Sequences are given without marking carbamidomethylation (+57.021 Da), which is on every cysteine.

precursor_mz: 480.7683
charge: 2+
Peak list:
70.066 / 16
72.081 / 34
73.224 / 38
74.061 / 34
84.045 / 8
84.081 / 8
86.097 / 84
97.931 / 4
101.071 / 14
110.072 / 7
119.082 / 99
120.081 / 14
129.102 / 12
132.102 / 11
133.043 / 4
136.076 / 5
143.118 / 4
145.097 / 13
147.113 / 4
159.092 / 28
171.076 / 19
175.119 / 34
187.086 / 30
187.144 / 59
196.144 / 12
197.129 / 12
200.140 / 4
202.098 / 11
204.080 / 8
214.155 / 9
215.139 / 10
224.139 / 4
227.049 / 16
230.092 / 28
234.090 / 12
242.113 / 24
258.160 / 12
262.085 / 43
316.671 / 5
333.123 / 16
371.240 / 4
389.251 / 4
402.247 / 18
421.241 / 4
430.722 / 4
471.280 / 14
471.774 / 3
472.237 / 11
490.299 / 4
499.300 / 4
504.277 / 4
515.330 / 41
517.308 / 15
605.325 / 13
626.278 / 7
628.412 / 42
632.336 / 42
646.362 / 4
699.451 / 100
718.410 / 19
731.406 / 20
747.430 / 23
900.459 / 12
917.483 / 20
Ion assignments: 175.119 [y1 +R]; 402.247 [y3 +NL]; 515.330 [y4 +I]; 628.412 [y5 +L]; 699.451 [y6 +A]; 262.085 [b2 +TC]; 333.123 [b3 +A]; 74.061 [a1]; 234.090 [a2]; 86.097 [immonium L/I]; 133.043 [immonium C(cam)]
First choice: TCALINLR
Est. probability: 98%
Modified residues: only the fixed ones; Molecular formula: C40H73N13O12S; Calculated mass: 959.5222 Da; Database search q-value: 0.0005; Source protein: DNA polymerase delta subunit 2 (NEMVEDRAFT_v1g244660, A7SEA6); Neutral mass: 959.522 Da; Residues whose order the peaks leave open: T1-C2, N6-L7

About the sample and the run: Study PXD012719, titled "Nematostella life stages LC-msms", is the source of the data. Sampled organism(s): Nematostella vectensis. Enzyme used for proteolysis: trypsin. Analysis was carried out on Q Exactive. The peak lists were processed by MaxQuant, which moves fragments of known charge to their 1+ m/z.